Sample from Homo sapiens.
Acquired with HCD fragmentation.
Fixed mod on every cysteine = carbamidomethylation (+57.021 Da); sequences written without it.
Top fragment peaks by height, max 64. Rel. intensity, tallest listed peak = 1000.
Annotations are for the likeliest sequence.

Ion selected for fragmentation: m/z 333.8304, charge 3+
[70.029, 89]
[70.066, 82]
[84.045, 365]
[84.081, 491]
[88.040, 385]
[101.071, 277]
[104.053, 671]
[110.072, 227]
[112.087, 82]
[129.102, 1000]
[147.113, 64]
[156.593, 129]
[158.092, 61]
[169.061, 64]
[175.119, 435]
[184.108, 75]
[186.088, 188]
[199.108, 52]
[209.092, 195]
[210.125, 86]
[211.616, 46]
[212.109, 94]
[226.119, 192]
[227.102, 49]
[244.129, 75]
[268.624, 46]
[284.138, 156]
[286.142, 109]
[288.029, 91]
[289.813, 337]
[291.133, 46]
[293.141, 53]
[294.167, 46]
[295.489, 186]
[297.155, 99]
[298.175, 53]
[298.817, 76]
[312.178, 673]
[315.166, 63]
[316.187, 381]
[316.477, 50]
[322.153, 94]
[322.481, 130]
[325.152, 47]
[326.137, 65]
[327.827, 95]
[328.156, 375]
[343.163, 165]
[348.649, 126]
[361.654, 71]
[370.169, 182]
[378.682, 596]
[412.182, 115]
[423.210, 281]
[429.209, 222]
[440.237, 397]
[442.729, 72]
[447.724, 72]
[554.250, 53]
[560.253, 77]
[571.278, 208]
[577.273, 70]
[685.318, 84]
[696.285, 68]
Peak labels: y2+ (312.178) | imm. M (104.053) | y6++ (378.682) | imm. K-NH3 (84.081) | y1+ (175.119) | y3+ (440.237) | a1+ (88.040) | p-NH3+++ (328.156) | imm. Q-NH3 (84.045) | y3-NH3+ (423.210) | imm. Q (101.071) | imm. H (110.072) | b4+ (429.209) | y4+ (571.278) | b2-H2O+ (226.119) | internal AN (186.088) | y7+++ (295.489) | y6-NH3++ (370.169) | y5++ (343.163) | y2++ (156.593) | b4-NH3+ (412.182) | y4++ (286.142) | b3-H2O+ (297.155) | p-H2O+++ (327.827) | y3-NH3++ (212.109) | y5+ (685.318) | imm. R-NH3 (112.087) | b5+ (560.253) | b2+ (244.129) | y7++ (442.729) | b3+ (315.166) | y1-NH3+ (158.092) | y4-NH3+ (554.250) | b2-NH3+ (227.102) | y2-H2O+ (294.167)
Best hit: DKANMQHR
Match confidence: 99%
Other possibilities: n/a
PTMs: none
Monoisotopic mass: 998.4716 Da
Precursor error: -2.2 ppm
Backbone bonds with an ion: 7 of 7
Residues whose order the peaks leave open: none